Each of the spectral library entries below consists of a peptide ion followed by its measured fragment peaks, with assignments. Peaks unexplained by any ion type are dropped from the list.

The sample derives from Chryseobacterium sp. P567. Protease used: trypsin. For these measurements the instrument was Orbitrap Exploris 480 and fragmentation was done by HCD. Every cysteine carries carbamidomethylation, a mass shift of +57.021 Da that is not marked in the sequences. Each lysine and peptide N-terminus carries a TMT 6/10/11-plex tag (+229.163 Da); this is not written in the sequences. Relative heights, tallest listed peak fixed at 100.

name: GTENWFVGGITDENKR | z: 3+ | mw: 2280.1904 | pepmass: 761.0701
# Peak m/z	RA	assignment
120.081	93	imm F
159.092	70	imm W
175.119	28	y(1)
230.170	48	intact tag
287.192	12	b(1)
323.713	21	y(3)²⁺
388.235	97	b(2)
517.282	29	b(3)
609.835	23	y(9)²⁺
631.324	100	b(4)
659.370	15	y(10)²⁺
732.905	13	y(11)²⁺
755.068	15	precursor-H2O³⁺
755.398	31	precursor-NH3³⁺
775.461	20	y(4)
789.408	28	a(5)
817.403	85	b(5)
825.942	13	y(12)²⁺
936.475	12	a(6)
964.471	51	b(6)
974.508	13	y(6)-NH3
991.536	24	y(6)
1161.638	17	y(8)
1177.582	16	b(9)
1201.637	17	y(9)-NH3
1218.663	63	y(9)
1317.731	28	y(10)
1464.797	13	y(11)
1506.740	12	b(12)
1507.744	12	b(12) 13C
Reliability: 99%

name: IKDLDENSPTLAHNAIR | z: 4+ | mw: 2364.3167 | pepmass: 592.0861
# Peak m/z	RA	assignment
110.071	56	imm H
171.113	12	int(PT-CO)
175.119	26	y(1)
181.097	11	int(PT-H2O)
199.108	8	int(PT)
209.103	8	int(AH)
230.170	10	intact tag
252.109	6	int(HN)
305.674	40	y(5)²⁺
341.193	16	y(6)²⁺
359.240	13	y(3)
397.735	7	y(7)²⁺
408.273	55	b(3)²⁺
456.256	7	y(4)-NH3
464.815	16	b(4)²⁺
473.283	54	y(4)
496.785	14	y(9)²⁺
522.328	77	b(5)²⁺
586.850	67	b(6)²⁺
610.341	71	y(5)
643.871	100	b(7)²⁺
678.382	39	b(8)-H2O²⁺
681.379	80	y(6)
687.387	97	b(8)²⁺
735.914	6	b(9)²⁺
777.432	41	y(7)-NH3
786.437	44	b(10)²⁺
794.462	39	y(7)
842.978	7	b(11)²⁺
878.495	10	b(12)²⁺
895.510	27	y(8)
992.562	29	y(9)
Reliability: 99%

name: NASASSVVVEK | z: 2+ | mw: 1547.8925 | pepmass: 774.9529
# Peak m/z	RA	assignment
230.170	100	intact tag
316.218	10	a(1)
344.213	51	b(1)
376.275	66	y(1)
387.255	18	a(2)
415.250	38	b(2)
502.282	39	b(3)
505.318	47	y(2)
545.323	10	a(4)
573.319	30	b(4)
604.386	54	y(3)
660.350	25	b(5)
703.454	44	y(4)
719.390	7	a(6)
729.371	14	b(6)-H2O
747.382	39	b(6)
765.947	40	precursor-H2O²⁺
766.441	48	precursor-NH3²⁺
802.522	15	y(5)
818.454	11	a(7)
828.440	19	b(7)-H2O
846.450	54	b(7)
889.554	21	y(6)
945.518	70	b(8)
976.586	34	y(7)
1044.586	38	b(9)
1047.625	21	y(8)
1134.655	33	y(9)
1173.629	29	b(10)
1205.691	24	y(10)
Reliability: 99%

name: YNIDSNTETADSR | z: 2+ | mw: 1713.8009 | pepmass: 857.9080
# Peak m/z	RA	assignment
158.092	5	y(1)-NH3
175.119	11	y(1)
230.170	27	intact tag
245.124	5	y(2)-NH3
262.151	100	y(2)
360.152	3	y(3)-NH3
365.239	8	a(1)
377.177	2	y(3)
393.234	13	b(1)
479.280	3	a(2)
507.276	17	b(2)
549.262	8	y(5)
592.366	6	a(3)
620.360	7	b(3)
735.387	31	b(4)
779.352	3	y(7)
822.416	5	b(5)
848.900	9	precursor-H2O²⁺
849.395	11	precursor-NH3²⁺
936.469	8	b(6)
980.427	28	y(9)
1037.508	5	b(7)
1095.453	9	y(10)
1166.551	9	b(8)
1208.537	5	y(11)
1267.604	4	b(9)
1322.584	10	y(12)
1338.640	2	b(10)
1436.637	3	b(11)-NH3
1453.664	23	b(11)
Reliability: 99%

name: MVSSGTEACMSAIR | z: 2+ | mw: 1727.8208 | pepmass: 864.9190
# Peak m/z	RA	assignment
133.043	10	imm C(cam)
175.119	54	y(1)
230.170	100	intact tag
271.177	9	y(2)-NH3
333.216	36	a(1)
361.211	78	b(1)
432.285	14	a(2)
460.279	39	b(2)
547.311	16	b(3)
808.379	20	y(7)
856.413	31	precursor-NH3²⁺
921.454	16	b(7)
992.493	19	b(8)
1152.523	11	b(9)
1153.524	15	b(9) 13C
1182.523	11	y(11)
1269.556	26	y(12)
1368.623	17	y(13)
Reliability: 99%